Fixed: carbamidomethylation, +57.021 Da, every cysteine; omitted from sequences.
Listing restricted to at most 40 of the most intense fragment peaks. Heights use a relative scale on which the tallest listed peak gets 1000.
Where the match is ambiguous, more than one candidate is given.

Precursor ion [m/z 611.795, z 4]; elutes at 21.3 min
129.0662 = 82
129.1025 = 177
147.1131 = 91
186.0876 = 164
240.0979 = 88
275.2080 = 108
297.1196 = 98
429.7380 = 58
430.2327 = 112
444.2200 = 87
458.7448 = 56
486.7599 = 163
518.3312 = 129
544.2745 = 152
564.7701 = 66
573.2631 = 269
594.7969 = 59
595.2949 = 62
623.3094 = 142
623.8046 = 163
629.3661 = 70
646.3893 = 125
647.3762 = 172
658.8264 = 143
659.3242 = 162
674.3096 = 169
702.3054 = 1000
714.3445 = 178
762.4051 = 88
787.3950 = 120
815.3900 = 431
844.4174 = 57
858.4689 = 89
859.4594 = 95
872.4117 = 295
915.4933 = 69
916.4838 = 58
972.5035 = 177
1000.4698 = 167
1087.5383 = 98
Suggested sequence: SREAEELGQQAGTN[Deamidated]GGPDQGSVKK
Certainty: 99%
Bonds covered: 17 of 23
Species: Homo sapiens
Observed mass: 2443.151 Da
Residues the ladder does not order: S1-A4, P17-D18, G20-V22
Assigned peaks: [(129.0662, "int AG"), (129.1025, "y(1)-H2O"), (147.1131, "y(1)"), (186.0876, "int GQ"), (275.2080, "y(2)"), (429.7380, "y(8)^2+"), (444.2200, "b(4)"), (486.7599, "y(10)^2+"), (518.3312, "y(5)"), (544.2745, "y(11)^2+"), (564.7701, "b(10)^2+"), (573.2631, "b(5)"), (594.7969, "y(12)^2+"), (595.2949, "y(12)^2+ isotope"), (623.3094, "y(13)^2+"), (629.3661, "y(6)-NH3"), (646.3893, "y(6)"), (658.8264, "y(14)^2+"), (659.3242, "y(14)^2+ isotope"), (674.3096, "a(6)"), (702.3054, "b(6)"), (714.3445, "y(15)-NH3^2+"), (787.3950, "a(7)"), (815.3900, "b(7)"), (844.4174, "a(8)"), (858.4689, "y(8)"), (872.4117, "b(8)"), (915.4933, "y(9)"), (972.5035, "y(10)"), (1000.4698, "b(9)"), (1087.5383, "y(11)")]

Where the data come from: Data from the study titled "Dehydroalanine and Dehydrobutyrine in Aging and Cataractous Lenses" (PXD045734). Organism(s): Homo sapiens. The study quantifies dehydroalanine and dehydrobutyrine modifications on human lens proteins as a function of donor age and age-related nuclear cataract. Lenses from donors of different age groups, with or without cataract, were dissected into regions and fractionated by solubility before label-free proteomics. Conditions of this sample: material: lens fiber cells; extract: urea-insoluble fraction. The enzyme used for digestion was trypsin. The peptide ions were fragmented by HCD; the mass spectrometer was Q Exactive.